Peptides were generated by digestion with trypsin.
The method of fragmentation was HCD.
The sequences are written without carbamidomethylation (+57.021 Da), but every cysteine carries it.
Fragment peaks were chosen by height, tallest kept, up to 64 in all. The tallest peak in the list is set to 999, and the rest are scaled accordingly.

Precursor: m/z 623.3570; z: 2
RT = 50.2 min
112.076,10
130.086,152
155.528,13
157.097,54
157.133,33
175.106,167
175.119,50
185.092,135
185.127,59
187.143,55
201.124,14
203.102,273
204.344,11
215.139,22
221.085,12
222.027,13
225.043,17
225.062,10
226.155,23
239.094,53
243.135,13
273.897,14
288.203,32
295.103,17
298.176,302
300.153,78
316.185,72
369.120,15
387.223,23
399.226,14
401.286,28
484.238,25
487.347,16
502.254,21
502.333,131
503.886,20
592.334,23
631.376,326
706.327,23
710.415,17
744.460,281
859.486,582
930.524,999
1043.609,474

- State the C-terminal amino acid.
  R (arginine).

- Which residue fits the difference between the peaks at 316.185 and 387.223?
  Observed difference: 71.038. Matching residue: alanine (A). Residue mass: 71.037.

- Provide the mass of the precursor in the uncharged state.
  First m/z − 1.00728, then × 2: 1244.699 Da.

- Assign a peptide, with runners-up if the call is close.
  TTIADIETILR
Match confidence: high

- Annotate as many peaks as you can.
  int. IA-CO: 157.133
a2: 175.106
y1: 175.119
b2-H2O: 185.092
int. IA: 185.127
int. TI-CO: 187.143
b2: 203.102
int. TI: 215.139
int. IE: 243.135
y2: 288.203
b3-H2O: 298.176
int. IAD: 300.153
b3: 316.185
b4: 387.223
y3: 401.286
b5-H2O: 484.238
b5: 502.254
y4: 502.333
y5: 631.376
y6: 744.460
y7: 859.486
y8: 930.524
y9: 1043.609

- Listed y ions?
  y1, y2, y3, y4, y5, y6, y7, y8 and y9.

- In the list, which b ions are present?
  b2, b3, b4 and b5.